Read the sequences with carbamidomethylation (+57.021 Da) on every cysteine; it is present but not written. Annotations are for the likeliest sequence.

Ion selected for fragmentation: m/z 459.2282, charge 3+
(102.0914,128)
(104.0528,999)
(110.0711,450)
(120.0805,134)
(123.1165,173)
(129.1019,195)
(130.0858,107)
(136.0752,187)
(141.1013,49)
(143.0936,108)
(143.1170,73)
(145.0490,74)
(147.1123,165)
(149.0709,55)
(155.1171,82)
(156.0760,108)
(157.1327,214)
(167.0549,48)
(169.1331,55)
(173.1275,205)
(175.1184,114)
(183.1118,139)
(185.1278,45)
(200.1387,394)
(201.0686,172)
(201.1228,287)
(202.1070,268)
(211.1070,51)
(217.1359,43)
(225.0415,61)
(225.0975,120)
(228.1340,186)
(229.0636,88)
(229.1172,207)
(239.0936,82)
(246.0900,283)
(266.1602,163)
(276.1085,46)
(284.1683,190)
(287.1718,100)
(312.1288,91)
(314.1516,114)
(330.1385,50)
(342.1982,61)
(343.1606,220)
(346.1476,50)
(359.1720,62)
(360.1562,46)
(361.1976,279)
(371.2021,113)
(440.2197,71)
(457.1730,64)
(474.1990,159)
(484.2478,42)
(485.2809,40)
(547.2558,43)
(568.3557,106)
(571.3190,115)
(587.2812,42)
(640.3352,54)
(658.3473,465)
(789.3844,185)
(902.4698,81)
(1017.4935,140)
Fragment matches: {"y1+ +K": 147.1123, "y2+ +H": 284.1683, "y3+ +S": 371.2021, "y5+ +IS": 571.3190, "y6+ +S": 658.3473, "y7+ +M": 789.3844, "b2+ +LN": 228.1340, "b5+ +IDM": 587.2812, "y1-H2O+": 129.1019, "y1-NH3+": 130.0858, "y2-H2O+": 266.1602, "y4-H2O+": 440.2197, "y6-H2O+": 640.3352, "b2-NH3+": 211.1070, "a2+": 200.1387, "internal-SSH": 312.1288, "internal-NID": 343.1606, "internal-IDM": 360.1562, "internal-NIDM": 474.1990, "immonium M": 104.0528, "immonium H": 110.0711}
Sequence: LNIDMMSISSHK
ID confidence: 99%
Other contenders: none in contention
Modified residues: none
Molecular formula: C57H98N16O19S2
Calculated monoisotopic mass: 1374.6636 Da
Explained intensity: 48%
Protein: Cysteine desulfurase, mitochondrial (DASC09_043380, A0AAV5QQF2)
Order not shown by the fragments: L1-N2, I3-M5, I8-S9

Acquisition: Protease: trypsin. Instrument used: Q Exactive. Where isotope peaks gave a fragment's charge, it was converted to its singly charged m/z.